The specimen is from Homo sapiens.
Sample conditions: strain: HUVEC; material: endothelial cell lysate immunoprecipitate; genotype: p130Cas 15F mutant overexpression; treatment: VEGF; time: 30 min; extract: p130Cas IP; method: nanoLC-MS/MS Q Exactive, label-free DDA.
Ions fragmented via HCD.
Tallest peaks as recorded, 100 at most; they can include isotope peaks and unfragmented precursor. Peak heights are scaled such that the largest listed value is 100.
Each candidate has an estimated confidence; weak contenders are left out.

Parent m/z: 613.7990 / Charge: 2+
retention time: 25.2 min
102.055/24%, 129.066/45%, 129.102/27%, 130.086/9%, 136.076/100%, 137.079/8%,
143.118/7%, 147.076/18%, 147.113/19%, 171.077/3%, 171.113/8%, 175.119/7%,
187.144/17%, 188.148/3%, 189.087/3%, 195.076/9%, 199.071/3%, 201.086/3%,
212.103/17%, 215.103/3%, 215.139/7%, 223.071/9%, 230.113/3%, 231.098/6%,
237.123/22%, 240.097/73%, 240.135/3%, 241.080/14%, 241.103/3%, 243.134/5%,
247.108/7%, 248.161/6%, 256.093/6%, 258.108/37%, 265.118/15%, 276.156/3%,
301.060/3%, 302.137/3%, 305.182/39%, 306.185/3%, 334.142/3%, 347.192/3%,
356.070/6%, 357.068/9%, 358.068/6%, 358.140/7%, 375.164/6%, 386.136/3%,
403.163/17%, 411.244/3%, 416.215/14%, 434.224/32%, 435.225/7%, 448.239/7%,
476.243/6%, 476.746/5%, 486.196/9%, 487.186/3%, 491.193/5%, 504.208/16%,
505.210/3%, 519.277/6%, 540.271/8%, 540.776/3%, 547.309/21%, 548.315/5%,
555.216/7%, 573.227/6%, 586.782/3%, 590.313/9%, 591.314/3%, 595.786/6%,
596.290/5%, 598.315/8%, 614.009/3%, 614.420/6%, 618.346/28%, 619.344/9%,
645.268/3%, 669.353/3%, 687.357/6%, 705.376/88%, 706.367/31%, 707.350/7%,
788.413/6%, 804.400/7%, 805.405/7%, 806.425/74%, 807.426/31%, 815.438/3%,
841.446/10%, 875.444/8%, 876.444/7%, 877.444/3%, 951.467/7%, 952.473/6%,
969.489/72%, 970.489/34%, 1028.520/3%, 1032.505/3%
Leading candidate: EQYTSAIEGTK
Match probability: 99%
Intensity explained: 69% | Cleavages seen: 9 of 10 | From protein: Caldesmon (CALD1, Q05682) | Precursor neutral mass: 1225.583 Da | Residues whose order the peaks leave open: E1-Q2
Annotated peaks:
mz,ion
102.06,a(1)
129.10,y(1)-H2O
130.09,y(1)-NH3
136.08,imm. Y
137.08,imm. Y M+1
147.11,y(1)
171.08,internal TS-H2O
189.09,internal TS
215.14,internal IE-CO
230.11,a(2)
237.12,internal YT-CO
240.10,b(2)-H2O
241.08,b(2)-NH3
241.10,b(2)-H2O M+1
243.13,internal IE
247.11,internal YT-H2O
248.16,y(2)
258.11,b(2)
265.12,internal YT
305.18,y(3)
306.19,y(3) M+1
403.16,b(3)-H2O
416.22,y(4)-H2O
434.22,y(4)
435.23,y(4) M+1
476.24,y(9)-H2O++
476.75,y(9)-H2O++ M+1
504.21,b(4)-H2O
505.21,b(4)-H2O M+1
540.27,y(10)-H2O++
540.78,y(10)-H2O++ M+1
547.31,y(5)
548.32,y(5) M+1
618.35,y(6)
619.34,y(6) M+1
705.38,y(7)
788.41,y(8)-H2O
806.43,y(8)
807.43,y(8) M+1
969.49,y(9)
970.49,y(9) M+1